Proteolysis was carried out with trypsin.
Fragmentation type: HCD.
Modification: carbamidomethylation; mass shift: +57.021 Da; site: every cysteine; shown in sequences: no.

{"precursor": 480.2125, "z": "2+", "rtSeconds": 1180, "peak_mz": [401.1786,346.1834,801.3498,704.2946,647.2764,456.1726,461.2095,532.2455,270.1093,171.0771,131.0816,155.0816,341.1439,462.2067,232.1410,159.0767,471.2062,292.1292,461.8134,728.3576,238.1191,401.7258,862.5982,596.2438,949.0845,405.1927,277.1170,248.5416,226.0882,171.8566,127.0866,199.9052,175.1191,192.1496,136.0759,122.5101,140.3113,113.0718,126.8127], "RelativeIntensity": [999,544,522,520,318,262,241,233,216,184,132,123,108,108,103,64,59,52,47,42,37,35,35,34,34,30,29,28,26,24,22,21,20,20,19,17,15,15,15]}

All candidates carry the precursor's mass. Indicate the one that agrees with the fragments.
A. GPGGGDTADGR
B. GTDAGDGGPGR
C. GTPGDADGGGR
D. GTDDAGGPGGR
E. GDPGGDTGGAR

Result: C, GTPGDADGGGR. Count the b and y ions that match: 3 for A, 5 for B, 10 for C, 5 for D and 2 for E.

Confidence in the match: confident
What each peak is:
- int. PG-28, 127.0866
- a2, 131.0816
- int. PG, 155.0816
- b2, 159.0767
- y1, 175.1191
- y2, 232.1410
- b3-18, 238.1191
- int. PGD, 270.1093
- int. PGDA, 341.1439
- y4, 346.1834
- y9^2, 401.1786
- int. PGDAD, 456.1726
- y5, 461.2095
- precursor-18^2, 471.2062
- y6, 532.2455
- y7, 647.2764
- y8, 704.2946
- y9, 801.3498